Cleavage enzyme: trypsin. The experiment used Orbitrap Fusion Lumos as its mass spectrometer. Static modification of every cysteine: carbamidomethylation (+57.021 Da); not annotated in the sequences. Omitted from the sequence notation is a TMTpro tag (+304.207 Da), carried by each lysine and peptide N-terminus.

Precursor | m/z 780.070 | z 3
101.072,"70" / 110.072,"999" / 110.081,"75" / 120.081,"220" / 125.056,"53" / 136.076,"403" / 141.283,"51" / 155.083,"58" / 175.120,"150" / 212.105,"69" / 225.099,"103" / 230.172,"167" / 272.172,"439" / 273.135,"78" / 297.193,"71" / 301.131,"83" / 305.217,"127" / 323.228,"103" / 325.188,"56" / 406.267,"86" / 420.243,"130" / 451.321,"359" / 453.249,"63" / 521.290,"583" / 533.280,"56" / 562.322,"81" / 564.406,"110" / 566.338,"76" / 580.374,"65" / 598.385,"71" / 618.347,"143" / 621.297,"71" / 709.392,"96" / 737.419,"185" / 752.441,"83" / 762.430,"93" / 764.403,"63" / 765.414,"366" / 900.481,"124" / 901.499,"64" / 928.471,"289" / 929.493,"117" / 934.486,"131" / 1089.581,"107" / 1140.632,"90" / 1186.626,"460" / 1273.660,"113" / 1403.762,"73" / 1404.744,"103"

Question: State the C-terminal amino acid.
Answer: Arginine (R).

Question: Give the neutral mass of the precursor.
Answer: In daltons, 2337.188, from (m/z − 1.00728) × 3.

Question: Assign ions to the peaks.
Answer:
* 175.120 = y(1) +R
* 272.172 = y(2) +P
* 621.297 = y(5) +YGE
* 1089.581 = y(10)
* 1186.626 = y(11) +P
* 1273.660 = y(12) +S
* 406.267 = b(1) +T
* 521.290 = b(2) +D
* 618.347 = b(3) +P
* 765.414 = b(4) +F
* 928.471 = b(5) +Y
* 533.280 = b(6)²⁺ +H
* 737.419 = a(4)
* 900.481 = a(5)
* 155.083 = PG internal
* 212.105 = PGG internal
* 225.099 = HS internal
* 273.135 = YH-CO internal
* 301.131 = YH internal
* 325.188 = PGGL internal
* 453.249 = PGGLQ internal
* 101.072 = Q immonium
* 110.072 = H immonium
* 120.081 = F immonium
* 136.076 = Y immonium
* 305.217 = whole tag

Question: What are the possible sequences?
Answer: TDPFYHSPGGLQLYGEPR, almost certain

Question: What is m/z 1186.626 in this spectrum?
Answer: The ion at m/z 1186.626 is y(11), corresponding to the last 11 residues (PGGLQLYGEPR), charge 1+.

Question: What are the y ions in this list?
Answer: y1, y2, y5, y10, y11 and y12.